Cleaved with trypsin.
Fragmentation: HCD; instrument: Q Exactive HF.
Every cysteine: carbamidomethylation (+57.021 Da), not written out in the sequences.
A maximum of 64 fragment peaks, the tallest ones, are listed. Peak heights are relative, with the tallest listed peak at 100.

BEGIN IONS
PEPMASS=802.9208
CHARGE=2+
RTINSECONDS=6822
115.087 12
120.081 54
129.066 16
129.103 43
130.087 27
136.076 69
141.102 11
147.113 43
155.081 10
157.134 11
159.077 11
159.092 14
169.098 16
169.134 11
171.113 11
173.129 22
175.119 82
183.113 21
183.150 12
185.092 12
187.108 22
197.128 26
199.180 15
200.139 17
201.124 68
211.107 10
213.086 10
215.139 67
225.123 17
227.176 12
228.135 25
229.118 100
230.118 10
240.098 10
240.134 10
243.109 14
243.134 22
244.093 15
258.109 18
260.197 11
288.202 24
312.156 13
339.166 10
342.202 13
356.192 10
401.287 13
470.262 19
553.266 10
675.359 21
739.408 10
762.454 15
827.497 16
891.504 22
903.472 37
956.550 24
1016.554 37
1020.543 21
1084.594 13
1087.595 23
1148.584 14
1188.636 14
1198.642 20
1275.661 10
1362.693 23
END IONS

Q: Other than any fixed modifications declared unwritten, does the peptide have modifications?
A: No, nothing to report.

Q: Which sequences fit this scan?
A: EISSTALVESYIHR (99%)

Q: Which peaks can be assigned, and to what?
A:
  175.119 y1
  136.076 Y immonium
  215.139 a2
  903.472 y7
  1016.554 y8
  1087.595 y9
  1362.693 y12
  243.134 b2
  675.359 y5
  225.123 b2-18
  1188.636 y10
  342.202 int LVE
  312.156 b3-18
  1275.661 y11

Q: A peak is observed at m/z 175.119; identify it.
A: The ion at m/z 175.119 is y1, corresponding to the last residue (R), charge 1+.

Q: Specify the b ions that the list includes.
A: b2.